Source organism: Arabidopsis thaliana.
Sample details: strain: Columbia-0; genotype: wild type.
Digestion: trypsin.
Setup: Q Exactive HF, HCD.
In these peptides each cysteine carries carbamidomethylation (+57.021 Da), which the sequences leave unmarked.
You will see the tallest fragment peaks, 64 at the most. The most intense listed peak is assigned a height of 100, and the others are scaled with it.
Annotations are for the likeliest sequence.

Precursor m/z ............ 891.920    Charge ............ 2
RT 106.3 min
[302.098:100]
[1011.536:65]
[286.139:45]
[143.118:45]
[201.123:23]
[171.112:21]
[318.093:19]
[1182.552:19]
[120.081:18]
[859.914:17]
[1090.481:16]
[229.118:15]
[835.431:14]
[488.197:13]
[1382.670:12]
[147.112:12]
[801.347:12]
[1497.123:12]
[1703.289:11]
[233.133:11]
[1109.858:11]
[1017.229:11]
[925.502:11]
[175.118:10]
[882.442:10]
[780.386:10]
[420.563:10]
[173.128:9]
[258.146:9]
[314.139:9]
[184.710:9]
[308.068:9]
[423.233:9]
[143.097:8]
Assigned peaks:
147.11,y1
1182.55,y9
171.11,b2
258.15,b3
488.20,b5
801.35,b8
143.12,a2
859.91,precursor-CH4SO^2
318.09,internal-SDD
120.08,imm(F)
Best candidate: GISDDLAEFLHQYM(ox)K
Posterior probability: 90%
Molecular formula: C79H119N19O26S; Share of listed intensity explained: 29%; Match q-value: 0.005; Residues whose order the peaks leave open: G1-I2, A7-E8, F9-M14